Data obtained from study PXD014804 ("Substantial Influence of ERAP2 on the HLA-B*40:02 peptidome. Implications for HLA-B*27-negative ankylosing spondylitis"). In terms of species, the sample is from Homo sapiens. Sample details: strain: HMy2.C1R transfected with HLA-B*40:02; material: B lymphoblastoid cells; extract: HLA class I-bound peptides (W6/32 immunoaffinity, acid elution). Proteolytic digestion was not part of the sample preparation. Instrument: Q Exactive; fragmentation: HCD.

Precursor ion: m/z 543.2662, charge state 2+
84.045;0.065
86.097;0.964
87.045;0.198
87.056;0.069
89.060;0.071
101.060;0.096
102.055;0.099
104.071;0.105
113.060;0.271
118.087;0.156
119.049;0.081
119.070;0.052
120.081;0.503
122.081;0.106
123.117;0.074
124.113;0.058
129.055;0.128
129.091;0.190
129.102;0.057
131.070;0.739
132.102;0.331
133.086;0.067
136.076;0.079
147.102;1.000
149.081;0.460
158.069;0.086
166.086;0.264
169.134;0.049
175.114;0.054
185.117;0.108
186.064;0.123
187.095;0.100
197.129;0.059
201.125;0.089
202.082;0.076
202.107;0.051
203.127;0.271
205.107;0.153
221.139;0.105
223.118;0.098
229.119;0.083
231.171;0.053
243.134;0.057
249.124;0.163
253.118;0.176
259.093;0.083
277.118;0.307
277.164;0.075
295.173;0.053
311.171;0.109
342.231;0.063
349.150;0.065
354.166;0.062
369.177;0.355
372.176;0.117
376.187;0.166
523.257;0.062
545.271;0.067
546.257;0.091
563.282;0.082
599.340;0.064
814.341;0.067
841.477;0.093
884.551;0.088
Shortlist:
- FEVFPVNSF - fairly confident, 90%
Mass error: -4.7 ppm; Intensity explained: 21%; Bonds covered: 5 of 8; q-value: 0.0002; Residues whose order the peaks leave open: F1-E2, P5-N7
Peak labels:
84.045	imm(E-H2O)
87.056	imm(N)
102.055	imm(E)
120.081	imm(F)
166.086	y1
249.124	a2
253.118	y2
277.118	b2
349.150	y3-H2O
376.187	b3
523.257	b4
545.271	y5-H2O
546.257	y5-NH3
563.282	y5